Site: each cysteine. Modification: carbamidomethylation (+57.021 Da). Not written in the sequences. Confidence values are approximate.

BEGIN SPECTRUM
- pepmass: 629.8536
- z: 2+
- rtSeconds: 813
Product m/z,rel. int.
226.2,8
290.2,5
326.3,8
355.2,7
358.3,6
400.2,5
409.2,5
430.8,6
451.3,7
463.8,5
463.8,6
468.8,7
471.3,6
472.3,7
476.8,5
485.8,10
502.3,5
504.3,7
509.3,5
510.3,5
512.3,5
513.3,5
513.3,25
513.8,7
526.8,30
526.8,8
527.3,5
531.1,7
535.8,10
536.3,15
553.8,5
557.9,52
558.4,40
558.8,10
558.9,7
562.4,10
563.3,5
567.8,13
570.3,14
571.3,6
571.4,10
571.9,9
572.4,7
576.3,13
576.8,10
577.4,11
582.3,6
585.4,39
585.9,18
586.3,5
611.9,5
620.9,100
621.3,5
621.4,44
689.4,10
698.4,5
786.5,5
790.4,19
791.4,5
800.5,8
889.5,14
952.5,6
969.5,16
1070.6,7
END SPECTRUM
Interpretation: GSPKVTKDGVTVA, 0.99
Monoisotopic mass: 1257.6929 Da; Matched intensity: 41%; Bonds covered: 9 of 12; Protein match: 60 kDa heat shock protein, mitochondrial (HSPD1, P10809); Residues: 69-81; Taxon: Homo sapiens; Termini: one end was not made by the enzyme
Peak annotations: 290.2 y3, 451.3 b5-H2O, 509.3 y10++, 535.8 b11++, 557.9 y11++, 570.3 b6, 571.3 b6 M+1, 585.4 b12++, 620.9 precursor-H2O++, 689.4 y7, 698.4 b7, 790.4 y8, 791.4 y8 M+1, 889.5 y9, 952.5 b10-NH3, 969.5 b10, 1070.6 b11

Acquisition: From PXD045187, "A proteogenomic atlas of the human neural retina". Organism(s): Homo sapiens. Proteogenomic atlas of the healthy human neural retina, combining long-read RNA sequencing, whole-genome sequencing and shotgun proteomics to find novel transcript and protein isoforms. Neural retina from three donors without visual impairment was digested with several proteases to maximise coverage and searched against a custom database of predicted novel open reading frames. Retina homogenised, reduced/alkylated, in-solution digestion with trypsin, chymotrypsin or LysC+AspN; Evosep One C18 (30 samples/day), timsTOF Pro 2, positive mode dda-PASEF. The protein sample was treated with chymotrypsin for digestion. The mass spectrometer was timsTOF Pro 2. Fragment masses are of low resolution, good to about 0.5 m/z.